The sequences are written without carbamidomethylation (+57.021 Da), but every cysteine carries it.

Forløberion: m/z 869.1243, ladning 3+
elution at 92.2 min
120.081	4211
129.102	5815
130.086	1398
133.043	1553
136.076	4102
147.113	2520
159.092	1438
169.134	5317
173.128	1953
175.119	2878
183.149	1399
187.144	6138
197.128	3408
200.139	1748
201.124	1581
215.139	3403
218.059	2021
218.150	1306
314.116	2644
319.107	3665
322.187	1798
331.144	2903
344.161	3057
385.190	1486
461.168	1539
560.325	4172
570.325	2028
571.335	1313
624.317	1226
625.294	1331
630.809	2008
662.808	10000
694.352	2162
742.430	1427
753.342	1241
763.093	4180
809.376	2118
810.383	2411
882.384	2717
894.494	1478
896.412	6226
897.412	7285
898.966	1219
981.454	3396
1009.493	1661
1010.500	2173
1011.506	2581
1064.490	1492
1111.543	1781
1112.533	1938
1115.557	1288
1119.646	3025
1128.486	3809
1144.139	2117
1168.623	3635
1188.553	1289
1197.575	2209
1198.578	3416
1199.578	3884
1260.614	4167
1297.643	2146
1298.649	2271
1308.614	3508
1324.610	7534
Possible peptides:
  CGTPPALIN[Deamidated]GYILDPKDIYLVGSK [50%]
Neutral mass: 2604.351 Da
Annotation: 129.102: y1-18 | 763.093: y21^3 | 560.325: y10^2 | 136.076: Y immonium | 319.107: b3 | 1119.646: y10 | 147.113: y1 | 1144.139: y21^2 | 218.059: b2 | 133.043: a1 | 894.494: y8 | 130.086: y1-17

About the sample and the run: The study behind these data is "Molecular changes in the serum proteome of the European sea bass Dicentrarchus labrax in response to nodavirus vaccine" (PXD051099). Sample from Dicentrarchus labrax. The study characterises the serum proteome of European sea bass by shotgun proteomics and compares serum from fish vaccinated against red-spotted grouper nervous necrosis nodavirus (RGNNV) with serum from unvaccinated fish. Serum proteins run briefly into SDS-PAGE, excised as a single band, trypsin digested; peptides separated by reverse-phase nanoLC (Vanquish Neo) and analysed label-free on an Orbitrap Exploris 480. Experimental condition: material: blood serum. The protease here was trypsin. Run on Orbitrap Exploris 480.